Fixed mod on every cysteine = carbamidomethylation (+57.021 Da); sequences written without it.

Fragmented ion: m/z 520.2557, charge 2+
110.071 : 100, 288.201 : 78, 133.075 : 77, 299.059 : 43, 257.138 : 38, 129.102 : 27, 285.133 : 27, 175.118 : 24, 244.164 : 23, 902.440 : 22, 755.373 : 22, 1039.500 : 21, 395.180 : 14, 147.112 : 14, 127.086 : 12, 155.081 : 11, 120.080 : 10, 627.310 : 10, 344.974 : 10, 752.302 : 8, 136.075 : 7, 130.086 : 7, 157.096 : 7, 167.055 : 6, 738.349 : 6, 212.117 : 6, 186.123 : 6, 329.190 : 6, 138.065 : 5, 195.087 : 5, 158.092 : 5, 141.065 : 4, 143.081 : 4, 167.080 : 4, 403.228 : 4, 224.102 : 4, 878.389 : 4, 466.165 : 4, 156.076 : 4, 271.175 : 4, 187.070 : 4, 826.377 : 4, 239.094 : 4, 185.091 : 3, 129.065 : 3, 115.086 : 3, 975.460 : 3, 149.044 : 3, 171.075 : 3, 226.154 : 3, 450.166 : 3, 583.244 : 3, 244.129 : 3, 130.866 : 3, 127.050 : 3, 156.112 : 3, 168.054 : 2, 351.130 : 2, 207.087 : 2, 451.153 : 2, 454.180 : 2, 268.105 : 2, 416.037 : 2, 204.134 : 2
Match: HFQSHDIR
Estimated confidence: 99%
Elemental formula: C45H66N16O13 | Error: -2.6 ppm | Cleavages seen: 6 of 7 | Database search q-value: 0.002 | Order not shown by the fragments: S4-H5
Ions assigned: y1 at 175.118 | y2 at 288.201 | y3 at 403.228 | y5 at 627.310 | y6 at 755.373 | y7 at 902.440 | b2 at 285.133 | b6 at 752.302 | y1-NH3 at 158.092 | y2-NH3 at 271.175 | y6-NH3 at 738.349 | b3-H2O at 395.180 | a2 at 257.138 | precursor at 1039.500 | immonium H at 110.071 | immonium F at 120.080

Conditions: Proteolysis was carried out with trypsin. The instrument used was Q Exactive. Note that fragments of known charge are reported as if singly charged.